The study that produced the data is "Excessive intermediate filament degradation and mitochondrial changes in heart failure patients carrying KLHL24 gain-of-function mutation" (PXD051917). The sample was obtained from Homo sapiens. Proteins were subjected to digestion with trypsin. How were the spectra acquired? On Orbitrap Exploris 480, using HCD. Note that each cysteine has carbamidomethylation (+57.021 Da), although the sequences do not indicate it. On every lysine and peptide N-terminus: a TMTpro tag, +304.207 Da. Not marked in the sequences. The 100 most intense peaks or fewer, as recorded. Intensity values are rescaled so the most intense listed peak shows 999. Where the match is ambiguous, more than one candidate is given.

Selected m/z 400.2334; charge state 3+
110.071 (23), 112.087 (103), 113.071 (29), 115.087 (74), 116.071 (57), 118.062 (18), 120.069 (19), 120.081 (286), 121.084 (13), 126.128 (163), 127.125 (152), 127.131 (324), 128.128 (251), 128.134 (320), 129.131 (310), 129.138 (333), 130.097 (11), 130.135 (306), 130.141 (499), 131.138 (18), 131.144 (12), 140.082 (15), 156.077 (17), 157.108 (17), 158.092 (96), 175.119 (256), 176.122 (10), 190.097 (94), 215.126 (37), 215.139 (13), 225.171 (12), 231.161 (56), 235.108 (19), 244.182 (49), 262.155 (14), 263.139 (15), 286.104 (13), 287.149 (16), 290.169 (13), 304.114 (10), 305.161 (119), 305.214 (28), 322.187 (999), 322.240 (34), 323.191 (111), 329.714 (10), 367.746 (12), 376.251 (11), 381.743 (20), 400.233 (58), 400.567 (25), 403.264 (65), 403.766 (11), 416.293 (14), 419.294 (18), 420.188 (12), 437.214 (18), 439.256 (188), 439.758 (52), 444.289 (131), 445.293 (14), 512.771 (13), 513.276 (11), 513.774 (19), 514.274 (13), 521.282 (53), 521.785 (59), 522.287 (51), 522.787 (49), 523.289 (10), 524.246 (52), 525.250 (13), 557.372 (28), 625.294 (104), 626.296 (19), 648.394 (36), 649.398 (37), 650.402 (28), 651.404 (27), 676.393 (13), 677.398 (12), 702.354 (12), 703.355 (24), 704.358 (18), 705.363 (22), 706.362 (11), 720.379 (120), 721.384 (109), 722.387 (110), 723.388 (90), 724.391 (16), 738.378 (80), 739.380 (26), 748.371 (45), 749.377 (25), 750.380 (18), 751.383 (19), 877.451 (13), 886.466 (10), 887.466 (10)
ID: RITSDFR
Est. probability: 99%
Theoretical neutral mass: 1197.6791 Da; Bonds covered: 6 of 6; Source protein: Integrin beta-1 (ITGB1, P05556); Protein's organism: Homo sapiens
Peak annotations:
- y1 +R, 175.119
- y2 +F, 322.187
- y3 +D, 437.214
- y4 +S, 524.246
- y5 +T, 625.294
- y6 +I, 738.378
- b1++ +R, 231.161
- b4++ +ITS, 381.743
- b5++ +D, 439.256
- y1-H2O, 157.108
- y1-NH3, 158.092
- y2-NH3, 305.161
- y3-NH3, 420.188
- b2-NH3, 557.372
- b3-NH3++, 329.714
- parent+++, 400.233
- internal-IT, 215.139
- internal-TSD-H2O, 286.104
- internal-TSD, 304.114
- imm R-NH3, 112.087
- imm F, 120.081
- whole tag, 305.214
- reporter ion, 126.128
- reporter ion, 127.125
- reporter ion, 127.131
- reporter ion, 128.128
- reporter ion, 128.134
- reporter ion, 129.131
- reporter ion, 129.138
- reporter ion, 130.135
- reporter ion, 130.141
- reporter ion, 131.138
- reporter ion, 131.144
- imm F M+1, 121.084
- y1 M+1, 176.122
- y2 M+1, 323.191
- parent+++ M+1, 400.567
- b5++ M+1, 439.758
- y4 M+1, 525.250
- y5 M+1, 626.296
- y6 M+1, 739.380